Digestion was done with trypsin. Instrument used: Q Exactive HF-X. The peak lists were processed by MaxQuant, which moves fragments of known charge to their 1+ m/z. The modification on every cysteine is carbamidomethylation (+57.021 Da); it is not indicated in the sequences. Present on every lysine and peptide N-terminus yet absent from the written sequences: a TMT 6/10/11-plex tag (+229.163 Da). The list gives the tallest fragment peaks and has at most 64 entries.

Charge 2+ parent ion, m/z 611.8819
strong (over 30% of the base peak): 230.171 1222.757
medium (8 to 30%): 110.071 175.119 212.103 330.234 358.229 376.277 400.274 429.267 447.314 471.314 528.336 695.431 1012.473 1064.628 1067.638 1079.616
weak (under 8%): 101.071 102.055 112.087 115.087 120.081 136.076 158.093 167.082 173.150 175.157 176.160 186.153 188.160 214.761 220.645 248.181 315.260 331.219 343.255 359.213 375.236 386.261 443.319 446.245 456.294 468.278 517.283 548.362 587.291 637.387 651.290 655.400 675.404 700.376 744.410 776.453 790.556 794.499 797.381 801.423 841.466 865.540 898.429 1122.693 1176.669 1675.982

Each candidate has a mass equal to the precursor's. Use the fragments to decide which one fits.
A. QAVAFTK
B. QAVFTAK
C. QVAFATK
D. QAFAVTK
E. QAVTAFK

(B)
b and y ions with a match: 7 for A, 11 for B, 7 for C, 5 for D and 7 for E.

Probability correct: 99%
Annotation: 101.071 = Q immonium, 120.081 = F immonium, 230.171 = whole tag, 330.234 = a1, 358.229 = b1, 376.277 = y1, 429.267 = b2, 447.314 = y2, 528.336 = b3, 548.362 = y3, 675.404 = b4, 695.431 = y4, 776.453 = b5, 794.499 = y5, 865.540 = y6, 1222.757 = parent